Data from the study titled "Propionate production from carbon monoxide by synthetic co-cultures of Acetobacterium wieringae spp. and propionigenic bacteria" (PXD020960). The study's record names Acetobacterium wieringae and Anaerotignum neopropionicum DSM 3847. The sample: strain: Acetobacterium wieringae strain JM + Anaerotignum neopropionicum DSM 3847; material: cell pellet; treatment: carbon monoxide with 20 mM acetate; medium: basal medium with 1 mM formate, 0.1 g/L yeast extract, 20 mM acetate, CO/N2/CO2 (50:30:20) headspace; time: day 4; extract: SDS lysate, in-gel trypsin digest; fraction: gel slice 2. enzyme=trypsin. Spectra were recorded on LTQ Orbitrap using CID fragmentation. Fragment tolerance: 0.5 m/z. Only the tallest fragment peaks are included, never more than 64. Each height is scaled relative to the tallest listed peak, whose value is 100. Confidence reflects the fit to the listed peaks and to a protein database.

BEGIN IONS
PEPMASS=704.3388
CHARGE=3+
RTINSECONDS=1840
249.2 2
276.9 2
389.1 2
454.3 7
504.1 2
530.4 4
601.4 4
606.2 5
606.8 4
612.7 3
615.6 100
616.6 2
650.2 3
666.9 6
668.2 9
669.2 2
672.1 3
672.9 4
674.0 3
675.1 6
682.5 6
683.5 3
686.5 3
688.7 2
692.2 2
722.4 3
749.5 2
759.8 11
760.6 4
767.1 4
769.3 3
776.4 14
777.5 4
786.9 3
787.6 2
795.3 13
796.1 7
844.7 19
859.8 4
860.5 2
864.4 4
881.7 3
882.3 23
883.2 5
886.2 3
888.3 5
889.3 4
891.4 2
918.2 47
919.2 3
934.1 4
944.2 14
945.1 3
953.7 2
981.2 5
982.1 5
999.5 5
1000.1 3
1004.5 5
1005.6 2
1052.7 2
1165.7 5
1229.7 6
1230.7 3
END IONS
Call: LYM(+15.99)DEVDPKIDPFAAENK (high, 99%)
Molecular formula: C94H143N21O32S | Calculated mass: 2109.9929 Da | Precursor mass error: +0.8 ppm | Matched intensity: 59% | Bonds covered: 10 of 17 | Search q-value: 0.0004 | Protein's organism: Acetobacterium wieringae | Observed mass: 2109.995 Da | Residues the ladder does not order: P8-K9, P12-K18
Fragment ions:
615.6 → y11++
918.2 → y16++
882.3 → b7+
844.7 → y15++
776.4 → y7+
668.2 → b5+
1229.7 → y11+
999.5 → y17++
883.2 → b7+ 13C
1004.5 → y9+
777.5 → y7+ 13C
672.9 → y12++
864.4 → b7-H2O+
722.4 → y13++
786.9 → y14++
1230.7 → y11+ 13C
669.2 → b5+ 13C
891.4 → y8+
1005.6 → y9+ 13C
249.2 → a2+